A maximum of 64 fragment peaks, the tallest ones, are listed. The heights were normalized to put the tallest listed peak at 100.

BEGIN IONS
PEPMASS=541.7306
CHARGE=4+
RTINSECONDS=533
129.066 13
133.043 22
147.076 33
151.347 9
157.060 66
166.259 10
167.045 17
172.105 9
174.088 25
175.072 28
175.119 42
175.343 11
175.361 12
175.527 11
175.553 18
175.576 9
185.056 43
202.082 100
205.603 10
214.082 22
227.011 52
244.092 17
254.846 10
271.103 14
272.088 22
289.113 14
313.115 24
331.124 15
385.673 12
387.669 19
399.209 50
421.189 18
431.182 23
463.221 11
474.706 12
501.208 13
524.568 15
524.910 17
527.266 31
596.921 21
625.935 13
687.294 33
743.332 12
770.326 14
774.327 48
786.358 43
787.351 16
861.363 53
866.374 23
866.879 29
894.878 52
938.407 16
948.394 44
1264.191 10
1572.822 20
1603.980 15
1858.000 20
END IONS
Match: SNSSGC(+57.02)GRPQNASSSC(+57.02)QSHR, 99%
Calculated monoisotopic mass: 2162.8930 Da; Error: +0.1 ppm; Bond coverage: 13 of 19; Source protein: Filaggrin-2 (FLG2, Q5D862); Protein's organism: Homo sapiens; Measured neutral mass: 2162.893 Da; Order taken from the database: S1-N2, G7-P9, Q10-A12, S18-H19
Peaks accounted for: 175.12 y1, 399.21 y3, 527.27 y4, 687.29 y5, 774.33 y6, 387.67 y6 2+, 861.36 y7, 431.18 y7 2+, 948.39 y8, 474.71 y8 2+, 421.19 y11 3+, 786.36 y14 2+, 524.57 y14 3+, 866.37 y15 2+, 894.88 y16 2+, 596.92 y16 3+, 938.41 y17 2+, 625.94 y17 3+, 202.08 b2, 289.11 b3, 501.21 y9-H2O 2+, 185.06 b2-NH3, 271.10 b3-H2O, 272.09 b3-NH3, 174.09 a2, 147.08 int. SS-CO, 157.06 int. SS-H2O, 175.07 int. SS, 133.04 imm C(cam), 866.88 y15 2+ M+1

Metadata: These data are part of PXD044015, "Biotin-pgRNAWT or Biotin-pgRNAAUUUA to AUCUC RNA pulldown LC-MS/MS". Sample species: Homo sapiens. Digest: trypsin. These are HCD spectra acquired on Orbitrap Exploris 480.